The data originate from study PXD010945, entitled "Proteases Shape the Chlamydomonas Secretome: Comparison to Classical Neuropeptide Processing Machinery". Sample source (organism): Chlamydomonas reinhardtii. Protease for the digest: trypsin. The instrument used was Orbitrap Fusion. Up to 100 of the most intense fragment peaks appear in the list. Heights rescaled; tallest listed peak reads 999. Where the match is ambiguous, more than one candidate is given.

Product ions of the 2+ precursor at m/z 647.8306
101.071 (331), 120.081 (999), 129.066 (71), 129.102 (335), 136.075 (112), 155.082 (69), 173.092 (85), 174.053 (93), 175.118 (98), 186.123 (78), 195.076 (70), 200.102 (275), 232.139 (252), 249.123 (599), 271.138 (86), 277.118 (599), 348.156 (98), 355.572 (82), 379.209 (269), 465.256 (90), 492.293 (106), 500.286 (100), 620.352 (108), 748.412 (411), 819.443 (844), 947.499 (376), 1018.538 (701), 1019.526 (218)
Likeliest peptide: FEAQAQQLFGR
ID confidence: 99%
Molecular formula: C58H87N17O17; Monoisotopic mass: 1293.6466 Da; Precursor error: +0.0 ppm; Share of listed intensity explained: 81%; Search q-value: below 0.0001; Species: Chlamydomonas reinhardtii; Residues the ladder does not order: F1-E2
Peak assignments: {"immonium Q": 101.071, "immonium F": 120.081, "y1": 175.118, "internal AQ": 200.102, "y2": 232.139, "a2": 249.123, "internal AQA": 271.138, "b2": 277.118, "b3": 348.156, "y3": 379.209, "y4": 492.293, "y5": 620.352, "y6": 748.412, "y7": 819.443, "y8": 947.499, "y9": 1018.538}